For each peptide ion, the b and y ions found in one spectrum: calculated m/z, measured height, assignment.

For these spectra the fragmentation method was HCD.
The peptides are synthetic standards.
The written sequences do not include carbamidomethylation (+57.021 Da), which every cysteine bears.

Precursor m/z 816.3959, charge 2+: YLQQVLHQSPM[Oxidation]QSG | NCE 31
<pre>
535.218	999 (y5)
1097.574	819 (b9)
277.155	410 (b2)
533.272	400 (b4)
1010.542	380 (b8)
405.213	370 (b3)
632.340	350 (b5)
887.368	300 (y8)
291.130	280 (y3)
1000.452	240 (y9)
1341.662	230 (b11)
882.483	210 (b7)
1099.520	190 (y10)
671.335	170 (b11^2)
622.250	160 (y6)
438.165	130 (y4)
1227.579	120 (y11)
163.071	90 (y2)
597.817	70 (b10^2)
735.364	70 (b12^2)
745.424	70 (b6)
1355.637	70 (y12)
750.309	60 (y7)
549.291	50 (b9^2)
</pre>

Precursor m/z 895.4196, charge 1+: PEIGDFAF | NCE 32
<pre>
227.103	999 (b2)
512.235	509 (b5)
340.187	240 (b3)
659.304	100 (b6)
730.341	90 (b7)
237.123	40 (y2)
166.086	30 (y1)
669.324	30 (y6)
384.192	20 (y3)
</pre>

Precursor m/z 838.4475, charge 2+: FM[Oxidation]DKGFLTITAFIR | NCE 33
<pre>
1138.662	999 (y10)
934.572	470 (y8)
821.488	460 (y7)
1081.641	250 (y9)
1381.784	230 (y12)
633.882	180 (y11^2)
295.111	170 (b2)
720.440	170 (y6)
607.356	160 (y5)
1266.757	160 (y11)
175.119	140 (y1)
691.396	130 (y12^2)
410.138	120 (b3)
764.913	110 (y13^2)
506.309	80 (y4)
435.271	60 (y3)
538.233	50 (b4)
595.254	50 (b5)
742.323	40 (b6)
855.407	40 (b7)
288.203	30 (y2)
</pre>

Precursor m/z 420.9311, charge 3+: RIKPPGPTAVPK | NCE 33
<pre>
459.780	999 (b9^2)
244.166	769 (y2)
509.314	440 (b10^2)
248.174	350 (b4^2)
398.287	320 (b3)
147.113	250 (y1)
325.211	130 (b6^2)
424.261	120 (b8^2)
649.414	120 (b6)
270.192	100 (b2)
766.446	90 (y8)
918.552	80 (b9)
669.393	70 (y7)
306.689	50 (y6^2)
373.737	50 (b7^2)
612.372	50 (y6)
296.700	40 (b5^2)
515.319	40 (y5)
343.234	30 (y3)
383.727	20 (y8^2)
414.271	20 (y4)
863.499	20 (y9)
</pre>

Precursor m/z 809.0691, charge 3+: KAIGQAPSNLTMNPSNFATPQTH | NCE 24
<pre>
550.262	999 (y10^2)
156.077	685 (y1)
482.236	514 (y4)
1099.517	514 (y10)
654.321	257 (y6)
801.389	257 (y7)
915.432	228 (y8)
1326.683	228 (b13)
541.304	200 (b11^2)
569.341	200 (b6)
583.283	200 (y5)
663.845	200 (b13^2)
1213.560	171 (y11)
257.124	143 (y2)
607.283	143 (y11^2)
886.443	143 (b17^2)
980.552	143 (b10)
1002.464	143 (y9)
1081.600	143 (b11)
498.303	114 (b5)
1212.641	114 (b12)
490.780	86 (b10^2)
606.824	86 (b12^2)
755.888	86 (b15^2)
812.909	86 (b16^2)
928.933	86 (y17^2)
1135.565	86 (b22^2)
313.223	57 (b3)
723.328	57 (y13^2)
867.468	57 (b9)
</pre>

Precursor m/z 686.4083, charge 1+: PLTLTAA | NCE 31
<pre>
312.192	999 (b3)
211.144	440 (b2)
425.276	240 (b4)
526.324	150 (b5)
262.140	120 (y3)
597.361	80 (b6)
375.224	50 (y4)
161.092	30 (y2)
476.271	30 (y5)
</pre>

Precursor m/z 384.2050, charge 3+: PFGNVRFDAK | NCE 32
<pre>
218.150	999 (y2)
147.113	609 (y1)
527.277	340 (y9^2)
453.743	230 (y8^2)
906.479	210 (y8)
467.233	120 (b8^2)
245.128	110 (b2)
849.458	80 (y7)
636.346	60 (y5)
333.177	50 (y3)
480.245	50 (y4)
735.415	50 (y6)
302.150	30 (b3)
336.185	30 (b6^2)
933.458	30 (b8)
409.719	20 (b7^2)
416.193	20 (b4)
425.233	20 (y7^2)
515.261	10 (b5)
</pre>

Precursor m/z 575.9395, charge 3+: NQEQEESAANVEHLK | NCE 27
<pre>
742.355	999 (y13^2)
739.410	619 (y6)
243.109	539 (b2)
810.447	529 (y7)
677.833	460 (y12^2)
526.298	330 (y4)
613.804	270 (y11^2)
968.516	260 (y9)
625.367	240 (y5)
405.727	200 (y7^2)
881.484	200 (y8)
484.762	170 (y9^2)
372.151	160 (b3)
549.283	160 (y10^2)
629.253	140 (b5)
370.208	120 (y6^2)
441.246	120 (y8^2)
758.295	120 (b6)
147.113	100 (y1)
397.256	100 (y3)
845.327	100 (b7)
260.197	90 (y2)
500.210	90 (b4)
1097.559	90 (y10)
916.364	80 (b8)
1226.601	80 (y11)
806.384	60 (y14^2)
313.187	40 (y5^2)
987.401	30 (b9)
1101.444	20 (b10)
</pre>

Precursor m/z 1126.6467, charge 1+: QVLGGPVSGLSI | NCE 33
<pre>
672.393	999 (y7)
228.134	760 (b2)
219.134	413 (y2)
651.382	391 (b7)
476.271	369 (y5)
455.261	348 (b5)
729.414	326 (y8)
341.218	304 (b3)
552.314	304 (b6)
795.436	217 (b9)
738.414	174 (b8)
908.520	174 (b10)
786.436	152 (y9)
899.520	152 (y10)
995.552	130 (b11)
332.218	65 (y3)
575.340	22 (y6)
</pre>

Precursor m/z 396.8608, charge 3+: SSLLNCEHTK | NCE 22
<pre>
507.755	999 (y8^2)
451.213	749 (y7^2)
788.336	370 (y6)
551.271	330 (y9^2)
394.671	280 (y6^2)
175.071	260 (b2)
674.293	120 (y5)
901.420	100 (y7)
248.160	60 (y2)
514.262	50 (y4)
147.113	40 (y1)
288.155	40 (b3)
337.650	30 (y5^2)
385.219	30 (y3)
</pre>

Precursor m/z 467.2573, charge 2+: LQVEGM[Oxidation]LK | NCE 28
<pre>
692.365	999 (y6)
242.150	500 (b2)
593.296	290 (y5)
147.113	230 (y1)
464.254	140 (y4)
820.423	80 (y7)
260.197	50 (y2)
410.715	40 (y7^2)
341.218	30 (b3)
297.152	10 (y5^2)
</pre>

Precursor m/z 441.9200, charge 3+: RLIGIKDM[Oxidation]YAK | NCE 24
<pre>
553.382	999 (b5)
440.298	571 (b4)
643.276	571 (y5)
147.113	285 (y1)
386.189	285 (y6^2)
398.756	285 (b7^2)
553.805	285 (b9^2)
589.324	285 (b10^2)
771.371	285 (y6)
528.249	143 (y4)
</pre>

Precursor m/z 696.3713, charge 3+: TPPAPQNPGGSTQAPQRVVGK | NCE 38
<pre>
783.484	999 (y7)
1381.755	739 (y14)
854.521	450 (y8)
199.108	410 (b2)
691.381	330 (y14^2)
204.134	250 (y2)
296.160	240 (b3)
860.958	210 (y17^2)
392.245	200 (y7^2)
367.198	190 (b4)
982.579	180 (y9)
1083.627	150 (y10)
1284.702	130 (y13)
147.113	120 (y1)
748.402	120 (y15^2)
945.003	120 (y19^2)
1495.798	110 (y15)
1227.680	100 (y12)
706.352	90 (b7)
843.421	90 (b17^2)
558.372	80 (y5)
642.855	80 (y13^2)
303.203	70 (y3)
1004.480	50 (b11)
1170.659	50 (y11)
896.477	40 (y18^2)
993.529	40 (y20^2)
</pre>

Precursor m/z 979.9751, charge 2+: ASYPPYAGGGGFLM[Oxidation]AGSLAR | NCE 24
<pre>
819.409	999 (y17^2)
900.941	110 (y18^2)
1209.604	90 (y13)
750.346	70 (b7)
1540.758	60 (y16)
1280.642	50 (y14)
574.331	20 (y6)
679.309	20 (b6)
770.882	20 (y16^2)
1152.583	20 (y12)
1637.810	20 (y17)
175.119	10 (y1)
419.193	10 (b4)
503.294	10 (y5)
721.366	10 (y7)
807.367	10 (b8)
834.450	10 (y8)
1095.562	10 (y11)
</pre>